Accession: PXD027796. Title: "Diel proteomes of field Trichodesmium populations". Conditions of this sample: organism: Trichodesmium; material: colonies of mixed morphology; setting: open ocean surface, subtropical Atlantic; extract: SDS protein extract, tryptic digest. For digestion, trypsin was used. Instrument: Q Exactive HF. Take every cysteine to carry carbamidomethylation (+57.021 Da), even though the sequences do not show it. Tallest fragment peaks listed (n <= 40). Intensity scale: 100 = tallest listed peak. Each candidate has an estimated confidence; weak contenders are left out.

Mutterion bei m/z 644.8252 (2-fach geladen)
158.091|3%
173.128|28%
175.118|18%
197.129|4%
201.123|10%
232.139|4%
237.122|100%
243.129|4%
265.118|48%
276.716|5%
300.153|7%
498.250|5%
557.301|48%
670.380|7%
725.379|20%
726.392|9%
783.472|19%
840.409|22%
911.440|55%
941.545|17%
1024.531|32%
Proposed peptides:
1. TYIADLNWHR [secure, 99%]
Molecular formula: C59H85N17O16 | Theoretical neutral mass: 1287.6360 Da | Precursor mass error: -0.1 ppm | Intensity explained: 67% | Bonds covered: 6 of 9 | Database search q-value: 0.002 | Precursor neutral mass: 1287.636 Da | Residues whose order the peaks leave open: T1-Y2, L6-N7, W8-H9
Peaks accounted for: 237.122 [a2] | 911.440 [y7] | 265.118 [b2] | 1024.531 [y8] | 840.409 [y6] | 725.379 [y5] | 175.118 [y1] | 300.153 [internal IAD] | 498.250 [y3] | 158.091 [y1-17]